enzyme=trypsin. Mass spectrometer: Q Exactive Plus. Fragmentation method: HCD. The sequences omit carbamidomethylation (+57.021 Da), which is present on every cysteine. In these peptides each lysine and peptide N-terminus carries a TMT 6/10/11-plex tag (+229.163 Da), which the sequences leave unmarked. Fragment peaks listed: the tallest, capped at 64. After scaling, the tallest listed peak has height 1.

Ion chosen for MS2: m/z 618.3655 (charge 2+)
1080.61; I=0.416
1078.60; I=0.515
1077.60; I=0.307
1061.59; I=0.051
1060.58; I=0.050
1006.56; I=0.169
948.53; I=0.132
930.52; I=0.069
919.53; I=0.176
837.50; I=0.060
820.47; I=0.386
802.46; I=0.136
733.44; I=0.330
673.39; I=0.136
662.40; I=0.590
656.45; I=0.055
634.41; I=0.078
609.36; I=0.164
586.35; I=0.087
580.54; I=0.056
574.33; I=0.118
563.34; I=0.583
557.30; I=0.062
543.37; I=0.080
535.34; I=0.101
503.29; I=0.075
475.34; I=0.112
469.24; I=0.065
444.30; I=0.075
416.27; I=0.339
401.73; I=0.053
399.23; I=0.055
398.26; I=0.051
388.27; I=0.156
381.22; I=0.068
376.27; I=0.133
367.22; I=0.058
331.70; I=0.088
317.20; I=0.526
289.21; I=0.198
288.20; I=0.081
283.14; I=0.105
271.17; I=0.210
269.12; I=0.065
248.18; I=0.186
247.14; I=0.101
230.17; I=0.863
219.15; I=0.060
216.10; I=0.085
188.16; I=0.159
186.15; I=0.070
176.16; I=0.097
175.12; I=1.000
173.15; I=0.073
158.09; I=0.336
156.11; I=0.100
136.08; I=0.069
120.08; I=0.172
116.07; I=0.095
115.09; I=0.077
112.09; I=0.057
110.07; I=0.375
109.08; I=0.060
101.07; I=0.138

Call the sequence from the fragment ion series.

Precursor neutral mass is 1234.716 Da (m/z 618.3655, charge state 2+).

From the C-terminus, the y series, with water plus one proton (19.018) as its origin:
y1 175.12: +156.10 = R
y2 288.20: +113.08 = L/I
y4 503.29: +215.09 = a gap that fits N + T, or Q + S (order open)
y5 574.33: +71.04 = A
y6 673.39: +99.06 = V
y8 919.53: +246.14 = a gap that fits F + V (order open)
From the final y ion to the full peptide (MH+): 316.19 = S with the terminal +229.16

From the N-terminus, the b series, with one proton (1.007) as its origin:
b1 317.20: +316.19 = S with the terminal +229.16
b2 416.27: +99.07 = V
b3 563.34: +147.07 = F
b4 662.40: +99.06 = V
b5 733.44: +71.04 = A
b6 820.47: +87.03 = S
b7 948.53: +128.06 = Q
MH+ less water exceeds the last b ion by 269.18, corresponding to a gap that fits L/I + R (order open)

SVFVASQLR is the matched peptide, and its calculated mass is 1234.724 Da. The steps do not tell L from I, so the letters chosen there are not shown by the ladders.

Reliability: 99%
What each peak is:
ion	m/z
Imm-Q	101.07
Imm-R-NH3	112.09
Imm-F	120.08
y1-NH3	158.09
y1	175.12
int(SQ)	216.10
int(VF-CO)	219.15
intact tag	230.17
int(VF)	247.14
y2-NH3	271.17
y2	288.20
a1	289.21
b1	317.20
a2	388.27
b2-H2O	398.26
y3-NH3	399.23
y7-H2O^2	401.73
b2	416.27
y4	503.29
a3	535.34
y5-NH3	557.30
b3	563.34
y5	574.33
prec-H2O^2	609.36
a4	634.41
b4	662.40
y6	673.39
b5	733.44
b6-H2O	802.46
b6	820.47
y8	919.53
b7-H2O	930.52
b7	948.53